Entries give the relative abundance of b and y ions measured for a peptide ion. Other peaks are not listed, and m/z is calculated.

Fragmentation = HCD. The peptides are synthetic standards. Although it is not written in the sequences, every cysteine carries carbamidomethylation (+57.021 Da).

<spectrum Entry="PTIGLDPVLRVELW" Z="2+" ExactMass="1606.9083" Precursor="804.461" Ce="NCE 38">
<productMz>199.108 205.097 312.192 318.181 369.213 581.353 597.324 702.393 815.477 914.546 1011.599 1126.625 1239.710 1290.742 1296.731 1409.815 1510.863</productMz>
<rel>52 16 4 5 13 1 5 4 4 3 100 9 3 2 14 6 3</rel>
<annotation>"b2" "y1" "b3" "y2" "b4" "b11++" "b6" "y5" "y6" "y7" "y8" "y9" "y10" "b12" "y11" "y12" "y13"</annotation>
</spectrum>

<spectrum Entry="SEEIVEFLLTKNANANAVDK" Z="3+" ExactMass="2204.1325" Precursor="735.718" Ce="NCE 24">
<productMz>147.113 217.082 262.140 346.124 361.208 401.706 432.245 459.209 522.775 546.288 558.277 573.299 617.325 629.841 686.383 687.320 731.368 737.893 759.917 802.405 824.439 834.388 873.973 887.455 916.448 930.515 947.472 972.507 995.036 1044.543 1059.557 1060.556 1145.591 1161.604 1258.675</productMz>
<rel>4 62 4 59 2 1 2 29 6 3 12 14 4 16 13 5 13 5 32 5 60 3 100 1 17 53 5 3 79 4 1 4 3 2 2</rel>
<annotation>"y1" "b2" "y2" "b3" "y3" "y8++" "y4" "b4" "y10++" "y5" "b5" "y11++" "y6" "y12++" "y13++" "b6" "y7" "b13++" "y14++" "y8" "y15++" "b7" "y16++" "b16++" "y9" "y17++" "b8" "b18++" "y18++" "y10" "y19++" "b9" "y11" "b10" "y12"</annotation>
</spectrum>

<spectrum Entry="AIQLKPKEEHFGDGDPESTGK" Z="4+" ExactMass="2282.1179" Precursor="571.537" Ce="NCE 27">
<productMz>147.113 185.128 204.134 305.182 309.658 313.187 367.172 392.214 426.271 441.247 460.254 498.596 521.257 555.241 555.946 577.260 587.833 618.309 619.959 657.653 688.292 700.340 733.336 738.034 747.391 752.813 775.902 790.358 833.415 865.387 881.942 905.385 929.434 946.463 962.406 1109.475</productMz>
<rel>2 25 5 5 80 14 2 27 2 1 2 5 15 5 44 4 12 62 6 20 2 100 15 11 2 1 5 6 64 19 2 2 2 1 7 2</rel>
<annotation>"y1" "b2" "y2" "y3" "y6++" "b3" "y7++" "y4" "b4" "b11+++" "b12+++" "b13+++" "y5" "y11++" "b15+++" "y16+++" "b10++" "y6" "y17+++" "y18+++" "y13++" "y19+++" "y7" "y20+++" "b13++" "y14++" "b14++" "y8" "b15++" "y16++" "b16++" "y9" "y17++" "b17++" "y10" "y11"</annotation>
</spectrum>

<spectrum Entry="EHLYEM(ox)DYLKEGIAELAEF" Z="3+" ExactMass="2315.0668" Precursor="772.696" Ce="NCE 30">
<productMz>166.086 267.109 295.129 366.166 380.193 410.171 543.256 549.216 610.332 672.299 734.327 762.837 819.379 854.898 887.416 919.419 934.361 975.961 1011.480 1076.001 1097.424 1106.573 1210.509 1338.604 1467.646</productMz>
<rel>85 36 20 8 34 2 11 3 4 9 3 17 24 29 7 100 17 17 13 6 22 3 47 3 4</rel>
<annotation>"y1" "b2" "y2" "y3" "b3" "b6++" "b4" "b8++" "y11++" "b5" "b11++" "b12++" "b13++" "b14++" "y15++" "b15++" "b7" "b16++" "b17++" "b18++" "b8" "y10" "b9" "b10" "b11"</annotation>
</spectrum>

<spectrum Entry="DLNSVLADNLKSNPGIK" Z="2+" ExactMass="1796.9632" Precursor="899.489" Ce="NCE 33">
<productMz>147.113 229.118 260.197 317.218 343.161 414.271 430.193 528.314 529.262 543.301 578.820 615.346 635.362 642.346 684.896 713.383 728.412 743.441 785.433 828.410 970.568 1055.537 1085.595 1156.632 1269.716 1368.785 1384.707 1455.817</productMz>
<rel>19 57 9 9 48 92 70 22 19 4 10 56 32 16 12 9 13 35 12 3 34 4 53 94 100 13 3 8</rel>
<annotation>"y1" "b2" "y2" "y3" "b3" "y4" "b4" "y5" "b5" "y10++" "y11++" "y6" "y12++" "b6" "y13++" "b7" "y14++" "y7" "y15++" "b8" "y9" "b10" "y10" "y11" "y12" "y13" "b13" "y14"</annotation>
</spectrum>